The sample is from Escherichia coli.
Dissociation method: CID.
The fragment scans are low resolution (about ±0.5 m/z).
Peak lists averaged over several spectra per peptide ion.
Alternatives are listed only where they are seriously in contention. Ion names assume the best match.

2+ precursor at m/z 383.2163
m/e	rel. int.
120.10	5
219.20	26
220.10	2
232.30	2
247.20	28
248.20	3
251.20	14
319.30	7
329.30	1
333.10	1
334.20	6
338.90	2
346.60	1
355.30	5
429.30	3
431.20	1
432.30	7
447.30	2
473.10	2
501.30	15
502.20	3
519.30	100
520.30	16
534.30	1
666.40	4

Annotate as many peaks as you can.
y3 (319.30), y4 (432.30), y5 (519.30), y6 (666.40), b2 (247.20), b3 (334.20), b4 (447.30), b5 (534.30), y5-H2O (501.30), y5-H2O(2+) (251.20), b4-H2O (429.30), a2 (219.20), imm. F (120.10), y5-H2O iso1 (502.20), y5 iso1 (520.30)

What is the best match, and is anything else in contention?
VFSISGR [firm, 99%]